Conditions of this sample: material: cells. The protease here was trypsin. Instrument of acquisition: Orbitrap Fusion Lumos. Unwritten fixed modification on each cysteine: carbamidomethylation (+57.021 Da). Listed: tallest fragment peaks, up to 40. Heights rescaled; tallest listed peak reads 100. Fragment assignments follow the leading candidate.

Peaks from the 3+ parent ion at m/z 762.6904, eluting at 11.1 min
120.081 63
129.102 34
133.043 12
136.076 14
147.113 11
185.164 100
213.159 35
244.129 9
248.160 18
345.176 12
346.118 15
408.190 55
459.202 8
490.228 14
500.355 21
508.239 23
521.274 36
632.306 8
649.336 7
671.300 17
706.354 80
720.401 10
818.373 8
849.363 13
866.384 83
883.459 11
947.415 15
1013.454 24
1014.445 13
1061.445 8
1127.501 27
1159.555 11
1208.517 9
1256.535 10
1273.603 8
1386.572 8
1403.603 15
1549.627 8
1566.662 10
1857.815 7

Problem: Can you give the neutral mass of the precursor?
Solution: Subtract 1.00728 from the m/z and multiply the result by 3: 2285.049 Da.

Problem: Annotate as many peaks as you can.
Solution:
mz,ion
147.113,y1
248.160,y2
408.190,y3
521.274,y4
649.336,y5
706.354,y6
866.384,y7
1013.454,y8
1127.501,y9
1256.535,y10
1403.603,y11
1566.662,y12
1857.815,y14
213.159,b2
720.401,b6
883.459,b7
1159.555,b9
1273.603,b10
129.102,y1-H2O
632.306,y5-NH3
849.363,y7-NH3
1386.572,y11-NH3
1549.627,y12-NH3
185.164,a2
244.129,int(DK)
345.176,int(TDK)
346.118,int(CGQ)
459.202,int(CGQL)
508.239,int(TDKY)
120.081,immonium F
133.043,immonium C(cam)
136.076,immonium Y

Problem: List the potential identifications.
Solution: IVTDKYYFENFCGQLCTK (firm)

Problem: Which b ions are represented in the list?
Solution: b2, b6, b7, b9 and b10.

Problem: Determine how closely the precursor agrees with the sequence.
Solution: Theory gives m/z 762.6905; the error is then -0.1 ppm.

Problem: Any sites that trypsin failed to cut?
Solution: 1 skipped, after K5.